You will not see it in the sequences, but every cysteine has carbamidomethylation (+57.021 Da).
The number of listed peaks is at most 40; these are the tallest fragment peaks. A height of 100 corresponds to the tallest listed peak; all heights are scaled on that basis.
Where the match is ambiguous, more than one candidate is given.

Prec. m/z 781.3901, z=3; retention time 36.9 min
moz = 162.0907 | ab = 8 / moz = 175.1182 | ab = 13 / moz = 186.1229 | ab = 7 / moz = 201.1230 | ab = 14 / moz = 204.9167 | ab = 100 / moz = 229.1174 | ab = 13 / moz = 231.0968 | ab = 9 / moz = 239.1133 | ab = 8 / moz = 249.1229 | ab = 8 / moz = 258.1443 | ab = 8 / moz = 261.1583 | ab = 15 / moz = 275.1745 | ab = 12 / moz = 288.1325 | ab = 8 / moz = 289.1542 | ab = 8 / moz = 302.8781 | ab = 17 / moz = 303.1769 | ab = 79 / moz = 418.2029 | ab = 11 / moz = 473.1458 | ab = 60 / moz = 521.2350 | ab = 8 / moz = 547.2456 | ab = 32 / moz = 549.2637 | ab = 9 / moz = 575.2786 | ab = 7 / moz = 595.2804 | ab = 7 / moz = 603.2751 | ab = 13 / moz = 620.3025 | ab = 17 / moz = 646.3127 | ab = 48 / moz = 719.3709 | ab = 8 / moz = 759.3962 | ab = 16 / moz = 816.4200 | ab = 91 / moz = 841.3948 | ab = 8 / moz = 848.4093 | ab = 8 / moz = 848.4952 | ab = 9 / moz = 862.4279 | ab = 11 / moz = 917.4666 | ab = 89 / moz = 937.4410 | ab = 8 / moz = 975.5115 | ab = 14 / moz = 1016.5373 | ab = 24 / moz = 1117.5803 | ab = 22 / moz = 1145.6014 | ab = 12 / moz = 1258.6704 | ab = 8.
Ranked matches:
1) ASFTNVVETEFTVTGLVEDQR | 99%
Mods: none | Calculated monoisotopic mass: 2341.1438 Da | Explained intensity: 62% | Bond coverage: 14 of 20 | From protein: Titin (Ttn, A2ASS6) | Location: 26441-26461 | Observed mass: 2341.148 Da | Order not shown by the fragments: A1-N5, T9-F11
Ion assignments: [(175.1182, "y1"), (303.1769, "y2"), (418.2029, "y3"), (547.2456, "y4"), (646.3127, "y5"), (759.3962, "y6"), (816.4200, "y7"), (917.4666, "y8"), (1016.5373, "y9"), (1117.5803, "y10"), (521.2350, "b5"), (620.3025, "b6"), (719.3709, "b7"), (848.4093, "b8"), (288.1325, "b3-18"), (603.2751, "b6-17"), (201.1230, "int TV"), (229.1174, "int VE"), (231.0968, "int ET"), (249.1229, "int FT"), (258.1443, "int VTG")]

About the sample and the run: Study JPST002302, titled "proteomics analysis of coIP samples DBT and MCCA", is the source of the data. Sample species: Mus musculus. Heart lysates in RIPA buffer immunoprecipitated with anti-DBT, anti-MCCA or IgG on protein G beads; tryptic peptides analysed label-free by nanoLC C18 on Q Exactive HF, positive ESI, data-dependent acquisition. Recorded for this sample: genotype: wild type; treatment: anti-MCCA antibody pull-down. Digestion: trypsin. Peptide fragmentation: HCD.